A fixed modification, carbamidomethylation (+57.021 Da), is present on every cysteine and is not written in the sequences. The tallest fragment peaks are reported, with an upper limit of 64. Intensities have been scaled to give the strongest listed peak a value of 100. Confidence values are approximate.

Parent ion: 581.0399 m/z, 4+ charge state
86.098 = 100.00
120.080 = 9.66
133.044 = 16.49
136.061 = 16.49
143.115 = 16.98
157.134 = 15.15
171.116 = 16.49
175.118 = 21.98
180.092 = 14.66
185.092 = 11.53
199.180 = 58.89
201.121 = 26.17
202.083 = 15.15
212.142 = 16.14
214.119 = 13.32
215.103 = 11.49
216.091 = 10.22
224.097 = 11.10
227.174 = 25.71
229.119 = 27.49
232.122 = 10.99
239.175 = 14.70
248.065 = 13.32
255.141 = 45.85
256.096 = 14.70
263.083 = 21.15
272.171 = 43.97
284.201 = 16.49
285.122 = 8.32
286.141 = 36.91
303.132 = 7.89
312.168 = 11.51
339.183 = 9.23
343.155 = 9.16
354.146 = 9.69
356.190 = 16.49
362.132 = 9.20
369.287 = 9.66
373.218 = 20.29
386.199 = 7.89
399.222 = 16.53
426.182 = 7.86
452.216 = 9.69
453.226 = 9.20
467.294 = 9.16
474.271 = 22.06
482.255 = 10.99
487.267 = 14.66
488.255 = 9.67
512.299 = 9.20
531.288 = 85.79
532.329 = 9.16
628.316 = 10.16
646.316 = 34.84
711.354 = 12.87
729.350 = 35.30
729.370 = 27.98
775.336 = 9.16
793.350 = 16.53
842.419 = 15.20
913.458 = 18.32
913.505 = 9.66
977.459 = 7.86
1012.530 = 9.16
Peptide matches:
* IIGIDLGTTNSCVAIM(+15.99)DGTTPR, probability 99%
Calculated mass: 2320.1403 Da
Mass error: -4.2 ppm
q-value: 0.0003
Protein's organism: Escherichia coli
Precursor neutral mass: 2320.130 Da
Stretches of unproven order: I4-D5, L6-V13, A14-I15
Peak assignments:
86.098 = 100.00 (immonium L/I)
120.080 = 9.66 (?)
133.044 = 16.49 (immonium C(cam))
136.061 = 16.49 (?)
143.115 = 16.98 (?)
157.134 = 15.15 (?)
171.116 = 16.49 (?)
175.118 = 21.98 (y1)
180.092 = 14.66 (?)
185.092 = 11.53 (?)
199.180 = 58.89 (a2)
201.121 = 26.17 (internal ID-CO)
202.083 = 15.15 (internal NS)
212.142 = 16.14 (?)
214.119 = 13.32 (?)
215.103 = 11.49 (?)
216.091 = 10.22 (?)
224.097 = 11.10 (?)
227.174 = 25.71 (b2)
229.119 = 27.49 (internal ID)
232.122 = 10.99 (?)
239.175 = 14.70 (?)
248.065 = 13.32 (?)
255.141 = 45.85 (y2-NH3)
256.096 = 14.70 (?)
263.083 = 21.15 (?)
272.171 = 43.97 (y2)
284.201 = 16.49 (b3)
285.122 = 8.32 (?)
286.141 = 36.91 (internal GID)
303.132 = 7.89 (internal TNS)
312.168 = 11.51 (?)
339.183 = 9.23 (?)
343.155 = 9.16 (?)
354.146 = 9.69 (?)
356.190 = 16.49 (y3-NH3)
362.132 = 9.20 (?)
369.287 = 9.66 (?)
373.218 = 20.29 (y3)
386.199 = 7.89 (?)
399.222 = 16.53 (internal IGID)
426.182 = 7.86 (?)
452.216 = 9.69 (?)
453.226 = 9.20 (?)
467.294 = 9.16 (?)
474.271 = 22.06 (y4)
482.255 = 10.99 (?)
487.267 = 14.66 (?)
488.255 = 9.67 (?)
512.299 = 9.20 (b5)
531.288 = 85.79 (y5)
532.329 = 9.16 (?)
628.316 = 10.16 (y6-H2O)
646.316 = 34.84 (y6)
711.354 = 12.87 (?)
729.350 = 35.30 (y7-CH4SO)
729.370 = 27.98 (?)
775.336 = 9.16 (y7-H2O)
793.350 = 16.53 (y7)
842.419 = 15.20 (?)
913.458 = 18.32 (?)
913.505 = 9.66 (?)
977.459 = 7.86 (y9)
1012.530 = 9.16 (?)

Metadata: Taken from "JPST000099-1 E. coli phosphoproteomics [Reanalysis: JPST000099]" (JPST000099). Taxonomy: Escherichia coli. Recorded for this sample: extract: phosphopeptide enrichment. The sample was digested using trypsin. These spectra were measured on TripleTOF 5600.